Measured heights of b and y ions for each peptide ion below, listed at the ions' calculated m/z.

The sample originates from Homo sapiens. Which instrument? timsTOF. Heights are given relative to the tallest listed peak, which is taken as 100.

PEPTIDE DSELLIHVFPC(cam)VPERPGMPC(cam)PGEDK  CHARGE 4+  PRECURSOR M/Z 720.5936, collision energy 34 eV
332.109 31 b3
445.193 47 b4
545.257 19 y5
558.277 41 b5
735.329 36 y13++
784.863 43 y14++
802.340 40 y7
808.420 24 b7
896.956 38 b15++
907.488 50 b8
913.405 100 y16++
1036.474 44 y18++
1039.514 11 b18++
1054.557 28 b9
1087.455 37 y10
1105.003 40 y19++
1311.640 5 b11

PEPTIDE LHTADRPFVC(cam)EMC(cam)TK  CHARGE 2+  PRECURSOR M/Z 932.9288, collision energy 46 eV
408.191 63 y3
538.262 61 b5
539.232 100 y4
1037.553 66 b9
1327.596 32 y10

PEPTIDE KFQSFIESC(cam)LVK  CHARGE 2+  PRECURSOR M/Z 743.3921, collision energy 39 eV
276.171 88 b2
359.265 52 y3
404.229 88 b3
491.261 70 b4
519.296 46 y4
606.328 100 y5
638.330 99 b5
735.371 86 y6
751.414 71 b6
848.455 27 y7
880.456 64 b7
995.523 59 y8
1082.555 54 y9
1210.614 56 y10
1240.603 71 b10
1339.672 10 b11
1357.682 56 y11

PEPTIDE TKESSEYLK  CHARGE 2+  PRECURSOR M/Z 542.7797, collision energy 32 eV
423.260 49 y3
552.303 80 y4
639.335 77 y5
662.299 75 b6
726.367 91 y6
825.362 100 b7
855.409 79 y7
938.447 46 b8
983.504 41 y8

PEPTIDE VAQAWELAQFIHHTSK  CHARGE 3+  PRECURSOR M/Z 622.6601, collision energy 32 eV
370.208 25 b4
472.251 61 y4
591.325 76 y10++
609.310 53 y5
655.846 100 y11++
722.394 72 y6
748.886 94 y12++
784.404 66 y13++
883.952 90 y15++
997.521 77 y8
1068.558 56 y9

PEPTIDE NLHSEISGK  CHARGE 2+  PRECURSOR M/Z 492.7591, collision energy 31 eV
291.166 44 y3
365.193 100 b3
404.250 34 y4
452.225 11 b4
533.293 21 y5
581.268 45 b5
620.325 41 y6
694.352 20 b6
757.384 79 y7
838.405 17 b8
870.468 34 y8